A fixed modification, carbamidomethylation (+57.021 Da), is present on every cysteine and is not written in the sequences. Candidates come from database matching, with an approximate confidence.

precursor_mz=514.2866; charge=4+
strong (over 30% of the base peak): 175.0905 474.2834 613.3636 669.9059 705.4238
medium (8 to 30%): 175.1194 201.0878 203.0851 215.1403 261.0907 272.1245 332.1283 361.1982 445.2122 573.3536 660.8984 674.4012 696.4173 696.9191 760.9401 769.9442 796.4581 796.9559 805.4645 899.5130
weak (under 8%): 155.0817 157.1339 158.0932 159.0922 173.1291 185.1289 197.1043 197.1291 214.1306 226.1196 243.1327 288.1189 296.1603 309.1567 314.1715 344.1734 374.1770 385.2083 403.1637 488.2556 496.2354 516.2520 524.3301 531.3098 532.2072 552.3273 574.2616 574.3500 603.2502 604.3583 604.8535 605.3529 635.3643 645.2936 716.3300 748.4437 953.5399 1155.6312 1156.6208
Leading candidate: AMEIAEALGRIPQTVLWR (very high)
PTMs: none | Elemental formula: C92H152N26O25S | Backbone bonds with an ion: 13 of 17 | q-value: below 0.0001 | Measured neutral mass: 2053.117 Da
Ion assignments: 175.1194 is y1 +R, 361.1982 is y2 +W, 474.2834 is y3 +L, 573.3536 is y4 +V, 674.4012 is y5 +T, 899.5130 is y7 +PQ, 613.3636 is y10^2 +GRI, 669.9059 is y11^2 +L, 705.4238 is y12^2 +A, 769.9442 is y13^2 +E, 805.4645 is y14^2 +A, 203.0851 is b2 +AM, 332.1283 is b3 +E, 445.2122 is b4 +I, 516.2520 is b5 +A, 645.2936 is b6 +E, 716.3300 is b7 +A, 1155.6312 is b11, 158.0932 is y1-NH3, 344.1734 is y2-NH3, 604.3583 is y10-H2O^2, 604.8535 is y10-NH3^2, 660.8984 is y11-H2O^2, 696.4173 is y12-H2O^2, 760.9401 is y13-H2O^2, 796.4581 is y14-H2O^2, 796.9559 is y14-NH3^2, 175.0905 is a2, 488.2556 is a5, 157.1339 is int. IA-CO, 185.1289 is int. IA, 201.0878 is int. AE, 214.1306 is int. GR, 215.1403 is int. EI-CO, 226.1196 is int. PQ, 243.1327 is int. EI, 261.0907 is int. ME, 272.1245 is int. AEA, 296.1603 is int. EIA-H2O, 314.1715 is int. EIA, 374.1770 is int. MEI, 385.2083 is int. IAEA, 159.0922 is imm. W, 605.3529 is y10-NH3^2+i, 696.9191 is y12-H2O^2+i

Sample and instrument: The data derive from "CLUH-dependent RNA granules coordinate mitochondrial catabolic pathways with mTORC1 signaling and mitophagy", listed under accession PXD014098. The sample analysed here came from Mus musculus. Recorded for this sample: material: primary hepatocytes; genotype: liver-specific Cluh knockout. Proteolysis was carried out with trypsin. The spectra come from Q Exactive, and fragmentation was by HCD.